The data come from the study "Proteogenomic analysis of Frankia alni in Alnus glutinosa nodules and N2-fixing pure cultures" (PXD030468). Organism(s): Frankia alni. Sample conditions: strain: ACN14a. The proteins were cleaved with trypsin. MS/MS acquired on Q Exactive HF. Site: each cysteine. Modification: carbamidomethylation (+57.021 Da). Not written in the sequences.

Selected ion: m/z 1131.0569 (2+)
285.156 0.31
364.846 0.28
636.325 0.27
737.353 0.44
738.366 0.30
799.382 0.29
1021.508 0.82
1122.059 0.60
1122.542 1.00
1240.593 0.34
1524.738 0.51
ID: GVQVTHDGINPTKDYTSEATK
Conf.: 90%
Other contenders: -
Mods: none
Calculated mass: 2260.0972 Da
Matched intensity: 89%
Backbone bonds with an ion: 5 of 20
From protein: Branched-chain amino acid ABC transporter (FRAAL0725, Q0RSR2)
Location: 185-205
Species: Frankia alni
Measured neutral mass: 2260.099 Da
Marked peaks:
y6+: 636.325
y7+ +Y: 799.382
y11+: 1240.593
y14+ +GIN: 1524.738
b3+ +GVQ: 285.156
b7+: 737.353
b10+ +GIN: 1021.508
precursor-H2O++: 1122.059
precursor-NH3++: 1122.542